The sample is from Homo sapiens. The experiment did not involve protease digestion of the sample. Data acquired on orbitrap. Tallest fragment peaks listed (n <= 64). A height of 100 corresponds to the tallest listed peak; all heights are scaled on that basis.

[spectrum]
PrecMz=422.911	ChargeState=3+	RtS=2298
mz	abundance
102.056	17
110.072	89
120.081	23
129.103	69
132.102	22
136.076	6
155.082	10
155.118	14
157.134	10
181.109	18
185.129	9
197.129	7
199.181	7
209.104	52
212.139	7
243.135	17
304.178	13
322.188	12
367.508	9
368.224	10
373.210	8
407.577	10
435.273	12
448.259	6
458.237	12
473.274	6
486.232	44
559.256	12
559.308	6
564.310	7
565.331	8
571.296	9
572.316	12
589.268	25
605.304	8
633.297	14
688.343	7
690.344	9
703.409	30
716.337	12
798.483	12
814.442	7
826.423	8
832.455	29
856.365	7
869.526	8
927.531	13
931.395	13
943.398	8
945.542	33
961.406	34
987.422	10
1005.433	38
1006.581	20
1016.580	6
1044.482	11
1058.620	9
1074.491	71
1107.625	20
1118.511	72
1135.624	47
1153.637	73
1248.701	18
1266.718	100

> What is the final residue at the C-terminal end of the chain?
That is leucine or isoleucine (L/I).

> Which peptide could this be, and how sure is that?
HALLEGRTKEL [99%]

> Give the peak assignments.
102.056  imm. E
110.072  imm. H
132.102  y1
181.109  a2
209.104  b2
243.135  y2-H2O
304.178  b3-H2O
322.188  b3
435.273  b4
473.274  y8²⁺
559.308  b10-H2O²⁺
564.310  b5
565.331  y10²⁺
703.409  y6
814.442  y7-H2O
832.455  y7
927.531  y8-H2O
945.542  y8
1006.581  b9
1058.620  y9
1107.625  a10
1135.624  b10
1266.718  p